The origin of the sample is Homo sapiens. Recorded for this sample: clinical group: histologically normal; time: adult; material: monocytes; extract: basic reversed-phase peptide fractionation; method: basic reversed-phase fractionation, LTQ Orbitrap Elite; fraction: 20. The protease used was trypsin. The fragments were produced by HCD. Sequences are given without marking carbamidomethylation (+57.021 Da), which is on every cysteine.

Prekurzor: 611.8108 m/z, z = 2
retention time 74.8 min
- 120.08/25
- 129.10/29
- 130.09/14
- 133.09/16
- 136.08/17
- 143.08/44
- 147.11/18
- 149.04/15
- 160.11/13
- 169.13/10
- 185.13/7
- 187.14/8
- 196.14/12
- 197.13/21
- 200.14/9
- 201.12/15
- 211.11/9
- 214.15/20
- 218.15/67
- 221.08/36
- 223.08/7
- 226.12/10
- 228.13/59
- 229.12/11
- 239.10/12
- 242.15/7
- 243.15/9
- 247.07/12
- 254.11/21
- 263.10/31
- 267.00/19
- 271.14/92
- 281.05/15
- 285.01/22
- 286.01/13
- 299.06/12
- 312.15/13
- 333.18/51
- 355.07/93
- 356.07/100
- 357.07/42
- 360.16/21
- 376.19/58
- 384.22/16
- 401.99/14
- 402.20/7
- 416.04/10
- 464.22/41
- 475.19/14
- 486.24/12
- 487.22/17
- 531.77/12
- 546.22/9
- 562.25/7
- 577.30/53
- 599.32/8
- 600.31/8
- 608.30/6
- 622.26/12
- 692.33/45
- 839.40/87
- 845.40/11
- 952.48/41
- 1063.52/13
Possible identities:
  [Carbamyl]-VQIFDLMDAK (99%)
Mods: carbamylation on the N-terminus
Molecular formula: C54H87N13O17S
Matched intensity: 56%
Backbone bonds with an ion: 9 of 9
From protein: Serine/threonine-protein kinase Nek7 (NEK7, Q8TDX7)
Species: Homo sapiens
Residues the ladder does not order: none
Assigned peaks: {"120.08": "imm F", "129.10": "y1-H2O", "130.09": "y1-NH3", "143.08": "b1", "147.11": "y1", "200.14": "y2-H2O", "201.12": "y2-NH3", "214.15": "int QI-CO", "218.15": "y2", "229.12": "int DL", "242.15": "int QI", "243.15": "a2", "247.07": "int MD", "254.11": "b2-NH3", "263.10": "int FD", "271.14": "b2", "333.18": "y3", "360.16": "int DLM", "376.19": "int IFD", "384.22": "b3", "464.22": "y4", "475.19": "int DLMD", "531.77": "y9-H2O(2+)", "577.30": "y5", "692.33": "y6", "839.40": "y7", "952.48": "y8", "1063.52": "y9-NH3"}